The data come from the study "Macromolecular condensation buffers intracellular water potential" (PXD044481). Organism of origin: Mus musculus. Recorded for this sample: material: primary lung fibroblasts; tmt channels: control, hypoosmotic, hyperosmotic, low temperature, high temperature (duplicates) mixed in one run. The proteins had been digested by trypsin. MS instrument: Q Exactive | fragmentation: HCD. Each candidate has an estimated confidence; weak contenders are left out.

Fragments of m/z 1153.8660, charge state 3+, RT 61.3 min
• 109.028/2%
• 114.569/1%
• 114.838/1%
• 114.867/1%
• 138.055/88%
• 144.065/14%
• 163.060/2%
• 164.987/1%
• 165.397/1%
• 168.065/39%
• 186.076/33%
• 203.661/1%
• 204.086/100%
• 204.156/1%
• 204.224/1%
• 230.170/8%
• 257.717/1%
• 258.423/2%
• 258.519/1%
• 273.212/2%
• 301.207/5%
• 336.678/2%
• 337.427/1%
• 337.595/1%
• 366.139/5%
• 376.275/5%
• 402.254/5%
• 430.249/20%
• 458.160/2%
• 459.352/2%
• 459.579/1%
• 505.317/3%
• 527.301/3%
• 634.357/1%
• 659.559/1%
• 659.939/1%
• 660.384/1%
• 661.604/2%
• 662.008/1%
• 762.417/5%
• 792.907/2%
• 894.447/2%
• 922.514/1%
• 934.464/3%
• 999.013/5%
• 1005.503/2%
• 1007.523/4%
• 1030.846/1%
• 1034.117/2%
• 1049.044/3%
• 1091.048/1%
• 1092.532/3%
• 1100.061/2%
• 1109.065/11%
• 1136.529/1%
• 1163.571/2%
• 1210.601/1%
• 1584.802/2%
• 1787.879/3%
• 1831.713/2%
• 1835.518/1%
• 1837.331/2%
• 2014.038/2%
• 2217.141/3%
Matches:
* (+229.16)-AEPPLNASAGDQEEK(+229.16), glycosylated (about 1445 Da of glycan, composition uncertain), taking the precursor as the M+1 isotope peak: 90%
Neutral mass: 3458.576 Da
What each peak is:
204.086 → HexNAc
138.055 → HexNAc fragment
168.065 → HexNAc-2H2O
186.076 → HexNAc-H2O
430.249 → b2
144.065 → HexNAc fragment
1109.065 → Y1^2
230.170 → intact tag
762.417 → y4
376.275 → y1
402.254 → a2
301.207 → b1
366.139 → HexHexNAc
1007.523 → Y0^2
934.464 → y6
1092.532 → y8
505.317 → y2
2217.141 → Y1
527.301 → b3
1163.571 → y9
1005.503 → y7
2014.038 → Y0
273.212 → a1
1584.802 → y13
792.907 → y13^2
634.357 → y3
922.514 → b7
1210.601 → Y2^2